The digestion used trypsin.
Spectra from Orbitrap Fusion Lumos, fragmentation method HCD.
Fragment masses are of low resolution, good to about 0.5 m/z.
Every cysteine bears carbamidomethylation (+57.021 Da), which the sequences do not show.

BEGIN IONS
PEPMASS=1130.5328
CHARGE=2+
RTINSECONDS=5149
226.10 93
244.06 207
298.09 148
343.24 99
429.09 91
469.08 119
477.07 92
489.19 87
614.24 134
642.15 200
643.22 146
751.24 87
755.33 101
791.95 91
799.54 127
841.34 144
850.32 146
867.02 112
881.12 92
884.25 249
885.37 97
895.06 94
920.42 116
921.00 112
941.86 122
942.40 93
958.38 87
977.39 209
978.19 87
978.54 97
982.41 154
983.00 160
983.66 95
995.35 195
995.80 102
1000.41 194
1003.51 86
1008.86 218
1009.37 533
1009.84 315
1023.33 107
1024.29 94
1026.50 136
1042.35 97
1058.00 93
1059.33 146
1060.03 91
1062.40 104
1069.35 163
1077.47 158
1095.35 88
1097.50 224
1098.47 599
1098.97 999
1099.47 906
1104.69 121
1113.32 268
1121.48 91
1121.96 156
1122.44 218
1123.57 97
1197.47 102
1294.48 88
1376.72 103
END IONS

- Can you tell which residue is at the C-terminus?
  Lysine, written K.

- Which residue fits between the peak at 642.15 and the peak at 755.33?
  Measured gap 113.18 versus residue mass 113.08: a match to leucine or isoleucine (L/I).

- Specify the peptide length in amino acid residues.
  18 amino acid residues.

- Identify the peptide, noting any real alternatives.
  HCNMVLENVKEM(ox)WTEVPK
Probability: 98%
Alternative assignments: nothing close

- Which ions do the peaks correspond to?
  y2 244.06, y3 343.24, y11 1376.72, b2 298.09, b5 642.15, b6 755.33, b7 884.25, b9 1097.50, b16^2 1009.37, y2-H2O 226.10, a5 614.24, a10 1197.47, prec-H2O^2 1121.48, b7+i 885.37